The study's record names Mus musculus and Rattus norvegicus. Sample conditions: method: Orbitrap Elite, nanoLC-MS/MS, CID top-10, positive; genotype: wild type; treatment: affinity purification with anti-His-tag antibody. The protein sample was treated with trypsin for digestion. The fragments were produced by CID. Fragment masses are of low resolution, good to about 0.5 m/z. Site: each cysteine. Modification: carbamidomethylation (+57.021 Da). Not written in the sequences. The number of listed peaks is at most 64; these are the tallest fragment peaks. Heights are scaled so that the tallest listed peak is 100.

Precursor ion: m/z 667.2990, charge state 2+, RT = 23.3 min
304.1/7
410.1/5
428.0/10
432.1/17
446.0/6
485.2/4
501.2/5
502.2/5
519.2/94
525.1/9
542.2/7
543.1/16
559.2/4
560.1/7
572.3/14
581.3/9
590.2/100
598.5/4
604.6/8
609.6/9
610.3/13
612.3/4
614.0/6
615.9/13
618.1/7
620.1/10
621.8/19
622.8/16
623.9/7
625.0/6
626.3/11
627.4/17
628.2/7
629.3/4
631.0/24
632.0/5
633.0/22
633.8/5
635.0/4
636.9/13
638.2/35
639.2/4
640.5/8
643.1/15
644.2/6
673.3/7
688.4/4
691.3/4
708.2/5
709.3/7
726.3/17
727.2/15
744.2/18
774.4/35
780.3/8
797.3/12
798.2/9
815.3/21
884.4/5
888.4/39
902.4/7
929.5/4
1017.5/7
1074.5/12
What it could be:
- DGSGENLAASQER | high, 99%
Elemental formula: C51H84N18O24 | Error: -5.3 ppm | Intensity explained: 55% | Bonds covered: 10 of 12 | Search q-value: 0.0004 | Source protein: MKIAA4127 protein (Bltp3a, Q570Z6) | Residues whose order the peaks leave open: D1-G2, E12-R13
Ions assigned: 304.1 = y2 +ER; 432.1 = y3 +Q; 519.2 = y4 +S; 590.2 = y5 +A; 774.4 = y7 +LA; 888.4 = y8 +N; 1017.5 = y9 +E; 1074.5 = y10 +G; 581.3 = y11++ +S; 446.0 = b5; 560.1 = b6 +N; 673.3 = b7 +L; 744.2 = b8 +A; 815.3 = b9 +A; 902.4 = b10 +S; 501.2 = y4-H2O; 428.0 = b5-H2O; 542.2 = b6-H2O; 543.1 = b6-NH3; 726.3 = b8-H2O; 797.3 = b9-H2O; 884.4 = b10-H2O; 572.3 = y5-H2O or y11-H2O++